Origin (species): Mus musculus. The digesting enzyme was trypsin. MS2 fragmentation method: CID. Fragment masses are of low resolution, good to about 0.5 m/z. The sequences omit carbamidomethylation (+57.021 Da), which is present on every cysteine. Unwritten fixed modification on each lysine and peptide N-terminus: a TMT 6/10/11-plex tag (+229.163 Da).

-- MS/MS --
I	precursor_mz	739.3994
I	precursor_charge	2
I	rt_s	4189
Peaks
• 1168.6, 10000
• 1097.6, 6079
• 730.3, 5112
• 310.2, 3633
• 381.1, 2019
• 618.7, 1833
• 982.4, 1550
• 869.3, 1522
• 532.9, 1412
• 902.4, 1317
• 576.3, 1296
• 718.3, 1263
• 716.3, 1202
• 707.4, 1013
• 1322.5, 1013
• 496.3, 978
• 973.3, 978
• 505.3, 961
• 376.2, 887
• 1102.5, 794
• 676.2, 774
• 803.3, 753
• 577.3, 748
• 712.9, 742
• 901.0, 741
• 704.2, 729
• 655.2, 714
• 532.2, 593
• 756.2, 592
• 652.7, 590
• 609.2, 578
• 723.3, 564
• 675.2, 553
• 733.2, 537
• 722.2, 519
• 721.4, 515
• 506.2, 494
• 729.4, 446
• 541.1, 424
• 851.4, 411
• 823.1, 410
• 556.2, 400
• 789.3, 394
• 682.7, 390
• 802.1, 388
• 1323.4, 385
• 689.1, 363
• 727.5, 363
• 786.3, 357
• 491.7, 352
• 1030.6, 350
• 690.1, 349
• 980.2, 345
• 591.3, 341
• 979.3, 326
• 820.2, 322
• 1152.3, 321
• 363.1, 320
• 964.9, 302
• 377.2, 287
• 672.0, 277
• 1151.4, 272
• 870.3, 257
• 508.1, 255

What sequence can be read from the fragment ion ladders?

Precursor m/z 739.3994, charge 2+, neutral mass 1476.784 Da.

y ladder, starting at 19.018 for water plus a proton, read from the C-terminus:
y? 310.2: +291.2 = a gap that could be C(+57.02) + M, or Q + Y
y? 381.1: +70.9 = A
y? 496.3: +115.2 = D
y? 609.2: +112.9 = L/I
y? 722.2: +113.0 = L/I
End of the y ladder to MH+: 755.6 = a gap (residues unknown)

Starting from a proton (1.007), the b series reads from the N-terminus:
b2 556.2: +555.2 = maybe Y + Y, after taking off the terminal +229.16
b3 655.2: +99.0 = V
b5 869.3: +214.1 = a gap that could be D + V, or L/I + T
b6 982.4: +113.1 = L/I
b7 1097.6: +115.2 = D
b8 1168.6: +71.0 = A
b10 1322.5: +153.9 = a gap that could be G + P
Step from the last b ion to MH+ less water: 137.3 = H

The complement of y 722.2 lies 101.4 from b 655.2: T

From these steps alone: <gap 555.2>VTLLDA<gap 153.9>H. L = Leu or Ile.

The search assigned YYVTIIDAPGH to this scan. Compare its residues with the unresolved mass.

555.2: (+229.16)-YY, 555.290 by calculation
153.9: PG, 154.074 by calculation
Peptide mass: 1476.782 Da (calculated).

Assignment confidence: almost certain
Fragment assignments: 1168.6 b_8, 1097.6 b_7, 730.3 precursor-H2O++, 310.2 y_3, 381.1 y_4, 982.4 b_6, 869.3 b_5, 1322.5 b_10, 496.3 y_5, 704.2 y_7-H2O, 655.2 b_3, 609.2 y_6, 722.2 y_7, 851.4 b_5-H2O, 556.2 b_2, 1323.4 b_10 iso1, 591.3 y_6-H2O, 363.1 y_4-H2O, 870.3 b_5 iso1